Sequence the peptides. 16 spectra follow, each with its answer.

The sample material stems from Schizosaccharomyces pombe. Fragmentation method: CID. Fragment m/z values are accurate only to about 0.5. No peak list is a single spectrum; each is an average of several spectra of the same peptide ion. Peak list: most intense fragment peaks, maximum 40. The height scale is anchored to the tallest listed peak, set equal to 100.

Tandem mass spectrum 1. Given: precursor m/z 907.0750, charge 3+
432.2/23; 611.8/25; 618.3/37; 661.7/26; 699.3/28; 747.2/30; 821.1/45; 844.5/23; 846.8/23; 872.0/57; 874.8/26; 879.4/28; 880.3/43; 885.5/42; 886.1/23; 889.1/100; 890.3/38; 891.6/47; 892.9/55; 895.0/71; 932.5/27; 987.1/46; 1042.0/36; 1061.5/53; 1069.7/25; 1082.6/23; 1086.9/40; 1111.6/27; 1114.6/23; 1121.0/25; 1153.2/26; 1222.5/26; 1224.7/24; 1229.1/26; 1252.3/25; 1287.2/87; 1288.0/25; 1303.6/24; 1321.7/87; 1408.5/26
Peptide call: ELEEQYESTLVSSYENAEADGEVK - 0.90
Mods: none
Elemental formula: C115H175N27O49
Calculated monoisotopic mass: 2718.2032 Da
Identified fragments: 432.2 (y4) | 611.8 (b10^2) | 618.3 (y6) | 747.2 (y7) | 821.1 (b14-18^2) | 885.5 (b15-18^2) | 932.5 (y9) | 987.1 (b17^2) | 1061.5 (y10) | 1086.9 (b19^2) | 1222.5 (b10) | 1224.7 (y11) | 1287.2 (b23^2) | 1303.6 (b11-18) | 1321.7 (b11) | 1408.5 (b12)

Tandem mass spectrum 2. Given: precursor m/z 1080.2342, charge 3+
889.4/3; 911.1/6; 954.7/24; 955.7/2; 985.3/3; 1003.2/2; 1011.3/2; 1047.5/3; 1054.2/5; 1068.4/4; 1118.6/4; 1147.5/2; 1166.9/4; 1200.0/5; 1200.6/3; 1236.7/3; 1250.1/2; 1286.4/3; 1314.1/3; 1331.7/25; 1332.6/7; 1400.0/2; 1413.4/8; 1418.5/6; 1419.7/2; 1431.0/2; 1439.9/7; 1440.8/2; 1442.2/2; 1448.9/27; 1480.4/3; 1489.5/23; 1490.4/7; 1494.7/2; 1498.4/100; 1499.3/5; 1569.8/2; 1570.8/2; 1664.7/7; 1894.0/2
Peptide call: DQVVLLATYTNLSPYDTVENLQSFIAVPK - 0.90
Mods: none
Elemental formula: C148H232N34O47
Calculated monoisotopic mass: 3237.6809 Da
Identified fragments: 889.4 (y8) | 911.1 (y16^2) | 954.7 (y17^2) | 1118.6 (y20^2) | 1200.0 (y21^2) | 1286.4 (y23^2) | 1331.7 (b12) | 1332.6 (b12 iso1) | 1413.4 (b25^2) | 1418.5 (b13) | 1419.7 (b13 iso1) | 1448.9 (y26^2 or b26^2) | 1489.5 (y27-18^2 or b27-18^2) | 1498.4 (y27^2 or b27^2)

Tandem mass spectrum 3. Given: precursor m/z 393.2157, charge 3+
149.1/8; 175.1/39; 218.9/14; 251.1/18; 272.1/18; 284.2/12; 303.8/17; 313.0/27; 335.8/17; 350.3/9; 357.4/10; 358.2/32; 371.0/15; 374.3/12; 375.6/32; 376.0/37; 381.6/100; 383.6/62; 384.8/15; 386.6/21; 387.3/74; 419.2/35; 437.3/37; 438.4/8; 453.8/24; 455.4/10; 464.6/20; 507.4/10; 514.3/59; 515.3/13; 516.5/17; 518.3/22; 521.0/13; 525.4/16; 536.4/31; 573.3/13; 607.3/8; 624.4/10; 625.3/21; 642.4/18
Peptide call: HLVSVQTEHK - 0.99
Mods: none
Elemental formula: C51H84N16O16
Calculated monoisotopic mass: 1176.6251 Da
Identified fragments: 251.1 (b2) | 284.2 (y2) | 350.3 (b3) | 374.3 (b7-18^2) | 383.6 (b7^2) | 387.3 (precursor-18^3) | 437.3 (b4) | 438.4 (b4 iso1) | 455.4 (y8-18^2) | 464.6 (y8^2) | 507.4 (b9-18^2) | 514.3 (y4) | 515.3 (y4 iso1) | 516.5 (b9^2) | 518.3 (b5-18) | 521.0 (y9^2) | 536.4 (b5) | 624.4 (y5-18) | 625.3 (y5-17) | 642.4 (y5)

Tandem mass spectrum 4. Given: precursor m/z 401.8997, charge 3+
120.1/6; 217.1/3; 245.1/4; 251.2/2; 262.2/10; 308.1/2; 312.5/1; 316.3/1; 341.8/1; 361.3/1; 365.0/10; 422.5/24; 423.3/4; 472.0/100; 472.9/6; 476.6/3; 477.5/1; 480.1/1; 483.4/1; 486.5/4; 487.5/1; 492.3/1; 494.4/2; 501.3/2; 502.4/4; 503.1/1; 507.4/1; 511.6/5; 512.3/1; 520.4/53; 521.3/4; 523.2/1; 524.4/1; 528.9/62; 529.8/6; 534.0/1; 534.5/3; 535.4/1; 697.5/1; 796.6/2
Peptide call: FNVDNIRVVK - 0.99
Mods: none
Elemental formula: C54H90N16O15
Calculated monoisotopic mass: 1202.6772 Da
Identified fragments: 245.1 (b2-17) | 251.2 (y4^2) | 262.2 (b2) | 365.0 (y6^2) | 422.5 (y7^2) | 472.0 (y8^2) | 528.9 (y9^2)

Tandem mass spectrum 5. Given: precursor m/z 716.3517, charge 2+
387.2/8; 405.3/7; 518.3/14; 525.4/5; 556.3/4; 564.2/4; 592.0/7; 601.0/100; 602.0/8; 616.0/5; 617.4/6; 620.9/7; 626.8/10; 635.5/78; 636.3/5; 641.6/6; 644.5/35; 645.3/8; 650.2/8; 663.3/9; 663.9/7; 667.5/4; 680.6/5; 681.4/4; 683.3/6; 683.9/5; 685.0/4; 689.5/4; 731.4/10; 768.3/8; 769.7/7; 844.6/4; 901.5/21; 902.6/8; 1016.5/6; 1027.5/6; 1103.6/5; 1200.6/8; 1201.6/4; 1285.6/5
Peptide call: GSSPSDGLNVIEEK - 0.99
Mods: none
Elemental formula: C59H98N16O25
Calculated monoisotopic mass: 1430.6889 Da
Identified fragments: 387.2 (y3-18) | 405.3 (y3) | 518.3 (y4) | 601.0 (y11^2) | 617.4 (y5) | 635.5 (y12-18^2) | 644.5 (y12^2) | 683.3 (b8-18) | 731.4 (y6) | 844.6 (y7) | 901.5 (y8) | 902.6 (y8 iso1) | 1016.5 (y9) | 1027.5 (b11) | 1103.6 (y10) | 1200.6 (y11) | 1201.6 (y11 iso1) | 1285.6 (b13)

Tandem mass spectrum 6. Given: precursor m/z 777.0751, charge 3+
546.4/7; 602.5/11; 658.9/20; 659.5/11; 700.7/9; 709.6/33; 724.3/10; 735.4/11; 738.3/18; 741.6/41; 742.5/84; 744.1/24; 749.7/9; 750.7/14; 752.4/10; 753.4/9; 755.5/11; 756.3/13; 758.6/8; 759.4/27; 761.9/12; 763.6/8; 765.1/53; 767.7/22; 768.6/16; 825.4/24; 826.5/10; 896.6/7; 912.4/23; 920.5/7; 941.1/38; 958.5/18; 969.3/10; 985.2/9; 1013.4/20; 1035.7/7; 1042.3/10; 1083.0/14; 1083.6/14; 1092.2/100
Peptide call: ALVVHPTQPFLLTSSDDM[Oxidation]TIK - 0.90
Mods: oxidation on M18
Elemental formula: C104H169N25O33S
Calculated monoisotopic mass: 2328.2035 Da
Identified fragments: 602.5 (b11^2) | 658.9 (b12^2) | 709.6 (b13^2) | 738.3 (y6) | 742.5 (y13^2) | 744.1 (b14-18^2) | 825.4 (y7) | 826.5 (y7 iso1) | 896.6 (y16-18^2) | 912.4 (y8) | 985.2 (b18^2) | 1013.4 (y9) | 1035.7 (b19^2) | 1092.2 (b20^2)

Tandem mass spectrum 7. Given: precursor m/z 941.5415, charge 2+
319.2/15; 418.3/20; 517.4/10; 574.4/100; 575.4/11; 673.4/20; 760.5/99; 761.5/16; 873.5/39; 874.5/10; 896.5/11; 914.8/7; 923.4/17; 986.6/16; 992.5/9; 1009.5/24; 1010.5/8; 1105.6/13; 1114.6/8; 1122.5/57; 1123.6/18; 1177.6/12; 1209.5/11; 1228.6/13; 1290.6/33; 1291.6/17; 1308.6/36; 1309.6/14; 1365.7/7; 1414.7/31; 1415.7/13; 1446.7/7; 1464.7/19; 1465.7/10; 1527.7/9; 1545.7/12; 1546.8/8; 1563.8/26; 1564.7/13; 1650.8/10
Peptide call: ALAVLGENQIISVGVVSGR - 0.99
Mods: none
Elemental formula: C82H144N24O26
Calculated monoisotopic mass: 1881.0684 Da
Identified fragments: 319.2 (y3) | 418.3 (y4) | 517.4 (y5) | 574.4 (y6) | 575.4 (y6 iso1) | 673.4 (y7) | 760.5 (y8) | 761.5 (y8 iso1) | 873.5 (y9) | 874.5 (y9 iso1) | 896.5 (b9) | 986.6 (y10) | 992.5 (b10-17) | 1009.5 (b10) | 1010.5 (b10 iso1) | 1105.6 (b11-17) | 1114.6 (y11) | 1122.5 (b11) | 1123.6 (b11 iso1) | 1209.5 (b12) | 1228.6 (y12) | 1290.6 (b13-18) | 1291.6 (b13-18 iso1) | 1308.6 (b13) | 1309.6 (b13 iso1) | 1365.7 (b14) | 1414.7 (y14) | 1415.7 (y14 iso1) | 1446.7 (b15-18) | 1464.7 (b15) | 1465.7 (b15 iso1) | 1527.7 (y15) | 1545.7 (b16-18) | 1563.8 (b16) | 1564.7 (b16 iso1) | 1650.8 (b17)

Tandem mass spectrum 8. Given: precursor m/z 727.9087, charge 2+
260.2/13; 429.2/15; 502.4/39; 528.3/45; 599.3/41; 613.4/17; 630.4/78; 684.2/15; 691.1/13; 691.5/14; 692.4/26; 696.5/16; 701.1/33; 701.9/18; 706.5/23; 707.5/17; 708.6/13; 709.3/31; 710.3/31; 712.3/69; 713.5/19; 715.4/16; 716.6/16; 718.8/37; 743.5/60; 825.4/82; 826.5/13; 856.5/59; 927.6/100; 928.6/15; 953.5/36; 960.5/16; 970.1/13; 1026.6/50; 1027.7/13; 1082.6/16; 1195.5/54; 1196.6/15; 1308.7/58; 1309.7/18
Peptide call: DPSEVALLQELLK - 0.99
Mods: none
Elemental formula: C65H111N15O22
Calculated monoisotopic mass: 1453.8028 Da
Identified fragments: 260.2 (y2) | 429.2 (b4) | 502.4 (y4) | 528.3 (b5) | 599.3 (b6) | 613.4 (y5-17) | 630.4 (y5) | 712.3 (b7) | 718.8 (precursor-18^2) | 743.5 (y6) | 825.4 (b8) | 826.5 (b8 iso1) | 856.5 (y7) | 927.6 (y8) | 928.6 (y8 iso1) | 953.5 (b9) | 1026.6 (y9) | 1027.7 (y9 iso1) | 1082.6 (b10) | 1195.5 (b11) | 1196.6 (b11 iso1) | 1308.7 (b12) | 1309.7 (b12 iso1)

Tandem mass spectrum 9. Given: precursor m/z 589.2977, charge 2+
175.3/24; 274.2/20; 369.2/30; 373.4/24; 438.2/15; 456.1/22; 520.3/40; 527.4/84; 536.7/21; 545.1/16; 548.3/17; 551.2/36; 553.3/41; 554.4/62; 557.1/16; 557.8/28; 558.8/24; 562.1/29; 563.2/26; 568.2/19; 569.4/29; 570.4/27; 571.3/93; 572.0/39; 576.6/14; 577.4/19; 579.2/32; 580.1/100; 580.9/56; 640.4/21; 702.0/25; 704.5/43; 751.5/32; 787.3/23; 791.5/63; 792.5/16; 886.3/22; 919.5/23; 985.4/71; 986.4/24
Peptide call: EEGASLAM[Oxidation]VVR - 0.99
Mods: oxidation on M8
Elemental formula: C48H84N14O18S
Calculated monoisotopic mass: 1176.5809 Da
Identified fragments: 175.3 (y1) | 274.2 (y2) | 369.2 (b4-18) | 373.4 (y3) | 456.1 (b5-18) | 520.3 (y4) | 569.4 (b6-18) | 580.1 (precursor-18^2) | 640.4 (b7-18) | 704.5 (y6) | 787.3 (b8-18) | 791.5 (y7) | 792.5 (y7 iso1) | 919.5 (y9)

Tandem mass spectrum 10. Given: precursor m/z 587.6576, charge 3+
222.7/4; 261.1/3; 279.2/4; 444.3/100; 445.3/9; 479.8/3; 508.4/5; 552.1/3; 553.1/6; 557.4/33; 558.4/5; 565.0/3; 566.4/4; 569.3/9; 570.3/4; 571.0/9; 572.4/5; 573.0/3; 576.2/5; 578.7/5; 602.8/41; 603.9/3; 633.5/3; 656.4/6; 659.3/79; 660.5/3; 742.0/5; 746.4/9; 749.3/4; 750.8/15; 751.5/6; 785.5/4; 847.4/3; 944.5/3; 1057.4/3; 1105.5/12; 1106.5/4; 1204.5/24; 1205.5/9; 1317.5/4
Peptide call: FLPFQLTEEVLPTAR - 0.99
Mods: none
Elemental formula: C83H129N19O23
Calculated monoisotopic mass: 1759.9509 Da
Identified fragments: 222.7 (y4^2) | 261.1 (b2) | 279.2 (y5^2) | 444.3 (y4) | 445.3 (y4 iso1) | 479.8 (b8-18^2) | 508.4 (y9^2) | 557.4 (y5) | 558.4 (y5 iso1) | 565.0 (y10^2) | 602.8 (b10^2) | 633.5 (b5) | 656.4 (y6) | 659.3 (b11^2) | 742.0 (y13-18^2) | 746.4 (b6) | 750.8 (y13^2) | 785.5 (y7) | 847.4 (b7) | 1105.5 (b9) | 1106.5 (b9 iso1) | 1204.5 (b10) | 1205.5 (b10 iso1) | 1317.5 (b11)

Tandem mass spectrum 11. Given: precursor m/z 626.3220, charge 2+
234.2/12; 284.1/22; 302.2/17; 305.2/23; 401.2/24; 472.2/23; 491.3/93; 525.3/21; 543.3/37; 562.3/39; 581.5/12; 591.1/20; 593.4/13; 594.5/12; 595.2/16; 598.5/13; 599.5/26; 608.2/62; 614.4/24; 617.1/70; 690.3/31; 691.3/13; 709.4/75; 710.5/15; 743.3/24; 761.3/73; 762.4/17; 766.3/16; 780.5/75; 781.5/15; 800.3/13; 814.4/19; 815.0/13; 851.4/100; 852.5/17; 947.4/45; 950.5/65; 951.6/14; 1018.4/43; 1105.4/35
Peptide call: DSVVAAFAWASK - 0.99
Mods: none
Elemental formula: C58H86N14O17
Calculated monoisotopic mass: 1250.6295 Da
Identified fragments: 234.2 (y2) | 284.1 (b3-18) | 302.2 (b3) | 305.2 (y3) | 401.2 (b4) | 472.2 (b5) | 491.3 (y4) | 525.3 (b6-18 or y10^2) | 543.3 (b6) | 562.3 (y5) | 617.1 (precursor-18^2) | 690.3 (b7) | 691.3 (b7 iso1) | 709.4 (y6) | 710.5 (y6 iso1) | 743.3 (b8-18) | 761.3 (b8) | 780.5 (y7) | 781.5 (y7 iso1) | 851.4 (y8) | 852.5 (y8 iso1) | 947.4 (b9) | 950.5 (y9) | 951.6 (y9 iso1) | 1018.4 (b10) | 1105.4 (b11)

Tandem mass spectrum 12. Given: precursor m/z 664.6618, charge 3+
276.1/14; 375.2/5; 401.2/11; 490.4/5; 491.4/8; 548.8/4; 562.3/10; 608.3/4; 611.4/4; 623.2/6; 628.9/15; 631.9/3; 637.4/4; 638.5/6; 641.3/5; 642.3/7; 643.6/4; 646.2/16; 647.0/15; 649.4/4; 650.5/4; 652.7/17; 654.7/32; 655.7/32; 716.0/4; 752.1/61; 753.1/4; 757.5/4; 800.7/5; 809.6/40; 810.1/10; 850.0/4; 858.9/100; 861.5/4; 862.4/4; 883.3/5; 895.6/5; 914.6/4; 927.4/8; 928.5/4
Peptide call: FQVDPDKPNEFLAGTADK - 0.90
Mods: none
Elemental formula: C89H134N22O30
Calculated monoisotopic mass: 1990.9636 Da
Identified fragments: 276.1 (b2) | 375.2 (b3) | 490.4 (b4) | 491.4 (y5) | 562.3 (y6) | 646.2 (y12^2) | 716.0 (b12^2) | 752.1 (y14^2) | 809.6 (y15^2) | 858.9 (y16^2) | 927.4 (b8) | 928.5 (b8 iso1)

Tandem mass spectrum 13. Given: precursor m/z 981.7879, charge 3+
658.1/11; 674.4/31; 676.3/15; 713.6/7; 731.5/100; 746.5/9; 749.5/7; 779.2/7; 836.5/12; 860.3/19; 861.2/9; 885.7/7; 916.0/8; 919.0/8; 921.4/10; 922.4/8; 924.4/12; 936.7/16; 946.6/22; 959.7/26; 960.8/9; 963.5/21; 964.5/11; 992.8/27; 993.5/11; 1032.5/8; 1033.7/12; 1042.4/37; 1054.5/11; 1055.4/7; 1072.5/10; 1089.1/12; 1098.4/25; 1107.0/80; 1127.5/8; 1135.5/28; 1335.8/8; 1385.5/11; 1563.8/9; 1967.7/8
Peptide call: GYVNSLDSPYGNSTTDAEIVEGPSDLSR - 0.90
Mods: none
Elemental formula: C124H191N33O50
Calculated monoisotopic mass: 2942.3418 Da
Identified fragments: 674.4 (y6) | 713.6 (y7-18) | 731.5 (y7) | 749.5 (b7) | 779.2 (b15^2) | 836.5 (b8 or b16^2) | 860.3 (y8) | 861.2 (y8 iso1) | 924.4 (y18^2) | 936.7 (b18^2) | 959.7 (y9) | 960.8 (y9 iso1) | 992.8 (b19^2) | 1033.7 (b20-18^2) | 1042.4 (b20^2) | 1054.5 (y20^2 or y10-18) | 1072.5 (y10) | 1089.1 (y21-18^2) | 1098.4 (y21^2 or b21-18^2) | 1107.0 (b21^2) | 1135.5 (b22^2 or b11-18) | 1385.5 (b27^2)

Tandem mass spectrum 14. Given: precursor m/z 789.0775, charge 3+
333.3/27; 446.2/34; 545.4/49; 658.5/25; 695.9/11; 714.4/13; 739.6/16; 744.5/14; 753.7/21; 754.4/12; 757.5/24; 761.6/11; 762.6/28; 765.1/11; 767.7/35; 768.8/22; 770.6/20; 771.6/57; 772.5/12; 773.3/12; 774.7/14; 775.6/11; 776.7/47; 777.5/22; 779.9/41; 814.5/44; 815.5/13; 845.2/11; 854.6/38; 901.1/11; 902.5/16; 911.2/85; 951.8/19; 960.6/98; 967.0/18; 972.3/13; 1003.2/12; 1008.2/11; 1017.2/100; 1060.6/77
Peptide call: GYVTNM[Oxidation]INGASQADIGVLVISAR - 0.90
Mods: oxidation on M6
Elemental formula: C101H169N29O34S
Calculated monoisotopic mass: 2364.2107 Da
Identified fragments: 333.3 (y3) | 446.2 (y4) | 545.4 (y5) | 658.5 (y6) | 739.6 (y7-18) | 757.5 (y7) | 776.7 (b15^2) | 814.5 (y8) | 815.5 (y8 iso1) | 854.6 (b17^2) | 911.2 (b18^2) | 960.6 (b19^2) | 1008.2 (b20-18^2) | 1017.2 (b20^2) | 1060.6 (b21^2)

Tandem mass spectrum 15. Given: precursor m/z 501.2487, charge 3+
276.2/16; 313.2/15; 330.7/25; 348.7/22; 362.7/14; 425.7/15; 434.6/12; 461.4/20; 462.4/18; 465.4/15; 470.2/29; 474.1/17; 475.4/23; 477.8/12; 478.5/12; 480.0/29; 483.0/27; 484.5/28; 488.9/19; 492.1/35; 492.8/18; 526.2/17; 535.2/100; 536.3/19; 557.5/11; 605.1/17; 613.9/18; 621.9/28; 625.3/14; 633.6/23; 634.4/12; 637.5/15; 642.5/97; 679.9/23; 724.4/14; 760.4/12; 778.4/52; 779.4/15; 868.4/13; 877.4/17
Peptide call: AM[Oxidation]GLHVVGSVGSDEK - 0.99
Mods: oxidation on M2
Elemental formula: C62H104N18O23S
Calculated monoisotopic mass: 1500.7242 Da
Identified fragments: 276.2 (y2) | 313.2 (b6^2) | 362.7 (b7^2) | 425.7 (b9-18^2) | 475.4 (b10-18^2) | 484.5 (b10^2) | 488.9 (y10^2) | 526.2 (b5) | 535.2 (y5) | 536.3 (y5 iso1) | 557.5 (y11^2) | 613.9 (y12^2 or b13^2) | 625.3 (b6) | 642.5 (y13^2) | 724.4 (b7) | 778.4 (y8) | 779.4 (y8 iso1) | 868.4 (b9) | 877.4 (y9)

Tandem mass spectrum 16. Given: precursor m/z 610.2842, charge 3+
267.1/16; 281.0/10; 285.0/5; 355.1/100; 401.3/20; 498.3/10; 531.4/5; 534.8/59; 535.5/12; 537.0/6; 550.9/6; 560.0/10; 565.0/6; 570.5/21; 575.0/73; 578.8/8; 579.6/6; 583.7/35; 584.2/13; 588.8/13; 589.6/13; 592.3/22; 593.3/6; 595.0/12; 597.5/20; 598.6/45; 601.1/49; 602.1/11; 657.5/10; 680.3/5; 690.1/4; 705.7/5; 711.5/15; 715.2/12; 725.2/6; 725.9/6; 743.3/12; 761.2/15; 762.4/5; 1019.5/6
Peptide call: EQEESSAPLM[Oxidation]NPVPER - 0.90
Mods: oxidation on M10
Elemental formula: C75H121N21O30S
Calculated monoisotopic mass: 1827.8309 Da
Identified fragments: 401.3 (y3) | 498.3 (b4-18) | 534.8 (y9^2) | 550.9 (b10-18^2) | 560.0 (b10^2) | 570.5 (y10^2) | 597.5 (y5) | 657.5 (y12^2) | 711.5 (y6) | 715.2 (b13^2) | 743.3 (b7-18) | 761.2 (b7)